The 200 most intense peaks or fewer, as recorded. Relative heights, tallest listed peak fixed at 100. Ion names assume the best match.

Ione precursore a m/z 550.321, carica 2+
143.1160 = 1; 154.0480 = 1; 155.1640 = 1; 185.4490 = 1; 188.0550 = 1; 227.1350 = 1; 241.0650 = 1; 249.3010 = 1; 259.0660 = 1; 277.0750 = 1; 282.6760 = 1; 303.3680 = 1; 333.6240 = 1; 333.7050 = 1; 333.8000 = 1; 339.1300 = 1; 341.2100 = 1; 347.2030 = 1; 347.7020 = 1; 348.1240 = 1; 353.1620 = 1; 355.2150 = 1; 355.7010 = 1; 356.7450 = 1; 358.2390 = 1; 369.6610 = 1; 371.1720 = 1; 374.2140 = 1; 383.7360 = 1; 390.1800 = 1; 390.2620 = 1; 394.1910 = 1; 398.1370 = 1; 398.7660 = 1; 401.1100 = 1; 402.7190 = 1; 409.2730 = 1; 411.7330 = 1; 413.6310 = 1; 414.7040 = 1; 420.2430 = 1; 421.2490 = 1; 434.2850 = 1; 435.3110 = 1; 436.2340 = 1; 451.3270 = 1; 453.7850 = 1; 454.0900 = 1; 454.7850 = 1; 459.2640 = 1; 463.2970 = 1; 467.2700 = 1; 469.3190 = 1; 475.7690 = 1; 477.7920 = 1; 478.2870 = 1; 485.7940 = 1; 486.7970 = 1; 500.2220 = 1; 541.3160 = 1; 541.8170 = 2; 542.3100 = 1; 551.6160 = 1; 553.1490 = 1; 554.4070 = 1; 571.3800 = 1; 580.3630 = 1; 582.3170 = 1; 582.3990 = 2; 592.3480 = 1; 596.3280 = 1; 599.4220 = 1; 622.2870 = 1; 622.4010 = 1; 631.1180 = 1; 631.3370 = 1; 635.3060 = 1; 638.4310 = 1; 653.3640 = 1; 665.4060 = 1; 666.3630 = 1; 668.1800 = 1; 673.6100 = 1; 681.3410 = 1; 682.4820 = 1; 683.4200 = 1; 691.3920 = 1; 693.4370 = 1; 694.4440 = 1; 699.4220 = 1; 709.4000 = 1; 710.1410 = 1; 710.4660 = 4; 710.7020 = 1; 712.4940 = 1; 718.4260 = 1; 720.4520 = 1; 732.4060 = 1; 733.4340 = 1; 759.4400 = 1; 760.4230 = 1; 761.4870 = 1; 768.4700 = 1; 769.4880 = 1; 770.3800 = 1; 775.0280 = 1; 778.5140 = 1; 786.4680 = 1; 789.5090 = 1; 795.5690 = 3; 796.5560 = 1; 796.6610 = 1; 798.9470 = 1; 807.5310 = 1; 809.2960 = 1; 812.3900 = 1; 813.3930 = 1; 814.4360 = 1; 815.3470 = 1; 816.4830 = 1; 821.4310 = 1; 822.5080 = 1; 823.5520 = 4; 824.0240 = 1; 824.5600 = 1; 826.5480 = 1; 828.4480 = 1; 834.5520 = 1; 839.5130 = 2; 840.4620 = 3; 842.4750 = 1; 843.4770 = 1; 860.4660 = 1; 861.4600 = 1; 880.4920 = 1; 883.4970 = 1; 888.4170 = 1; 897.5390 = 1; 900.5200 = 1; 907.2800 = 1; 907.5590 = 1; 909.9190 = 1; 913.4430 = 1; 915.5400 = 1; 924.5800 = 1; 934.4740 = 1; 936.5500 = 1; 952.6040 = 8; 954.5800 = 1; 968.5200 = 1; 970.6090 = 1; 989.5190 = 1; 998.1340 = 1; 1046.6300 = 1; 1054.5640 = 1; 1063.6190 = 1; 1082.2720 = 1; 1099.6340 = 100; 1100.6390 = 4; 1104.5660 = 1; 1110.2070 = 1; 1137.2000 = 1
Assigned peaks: y3+ = 390.1800, y5+ = 631.3370, y7+ = 915.5400, b4+ = 469.3190, b5+ = 582.3990, b6+ = 710.4660, b7+ = 823.5520, b8+ = 952.6040, b6-NH3+ = 693.4370, precursor-H2O++ = 541.3160, precursor-NH3++ = 541.8170, b6-NH3+ M+1 = 694.4440, b7+ M+1 = 824.5600
Match: LARKIQIEE - very likely
Elemental formula: C48H86N14O15
Share of listed intensity explained: 15%
Bonds covered: 6 of 8
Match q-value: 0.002
Protein's organism: Caenorhabditis elegans

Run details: The origin of the sample is Caenorhabditis elegans. Mixed-stage worm extracts; EEF-1A enriched on strong cation exchange spin columns, gel band (~50 kDa) excised, in-gel chymotrypsin or Glu-C digestion, C18 desalting; nanoLC-MS/MS on Q Exactive or timsTOF Pro. Peptides were produced with Glu-C as the protease.